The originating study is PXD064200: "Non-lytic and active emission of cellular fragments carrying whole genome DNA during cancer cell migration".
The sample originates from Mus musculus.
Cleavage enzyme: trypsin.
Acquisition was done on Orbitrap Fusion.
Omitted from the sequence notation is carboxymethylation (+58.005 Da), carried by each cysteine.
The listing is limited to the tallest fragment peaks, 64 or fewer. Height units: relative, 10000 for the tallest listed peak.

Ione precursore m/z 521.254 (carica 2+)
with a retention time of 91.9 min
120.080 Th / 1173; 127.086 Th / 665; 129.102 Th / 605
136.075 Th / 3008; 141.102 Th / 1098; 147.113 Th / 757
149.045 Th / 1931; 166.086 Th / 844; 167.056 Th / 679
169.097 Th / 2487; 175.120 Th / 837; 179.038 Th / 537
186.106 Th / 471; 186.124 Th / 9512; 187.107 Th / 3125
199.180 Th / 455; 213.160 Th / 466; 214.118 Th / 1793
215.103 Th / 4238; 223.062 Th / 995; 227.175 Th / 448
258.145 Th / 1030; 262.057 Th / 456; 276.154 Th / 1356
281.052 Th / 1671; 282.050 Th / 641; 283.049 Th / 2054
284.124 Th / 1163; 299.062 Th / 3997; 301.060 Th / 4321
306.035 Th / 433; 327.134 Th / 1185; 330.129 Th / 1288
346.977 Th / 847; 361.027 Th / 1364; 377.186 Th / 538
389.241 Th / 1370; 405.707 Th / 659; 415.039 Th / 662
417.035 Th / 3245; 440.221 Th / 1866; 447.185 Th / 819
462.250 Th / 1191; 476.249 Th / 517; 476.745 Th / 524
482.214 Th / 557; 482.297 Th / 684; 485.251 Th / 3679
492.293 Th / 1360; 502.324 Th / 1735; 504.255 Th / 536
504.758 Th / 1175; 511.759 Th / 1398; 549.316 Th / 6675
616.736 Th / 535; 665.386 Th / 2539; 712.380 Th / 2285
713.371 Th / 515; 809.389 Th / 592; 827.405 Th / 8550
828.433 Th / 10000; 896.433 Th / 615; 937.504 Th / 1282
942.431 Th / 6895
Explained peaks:
| m/z | ion |
|---|---|
| 175.120 | y1 |
| 492.293 | y4 |
| 549.316 | y5 |
| 712.380 | y6 |
| 827.405 | y7 |
| 942.431 | y8 |
| 215.103 | b2 |
| 330.129 | b3 |
| 809.389 | y7-H2O |
| 187.107 | a2 |
| 120.080 | Imm-F |
| 136.075 | Imm-Y |
Sequences that fit:
1. VDS(+27.99)YGGFLR | fairly high
Chemical formula: C47H68N12O15; Intensity explained: 33%; Bonds covered: 6 of 8; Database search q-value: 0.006; Protein: Basement membrane-specific heparan sulfate proteoglycan core protein (Hspg2, Q05793); Position in protein: 607-615; Protein's organism: Mus musculus; Measured neutral mass: 1040.493 Da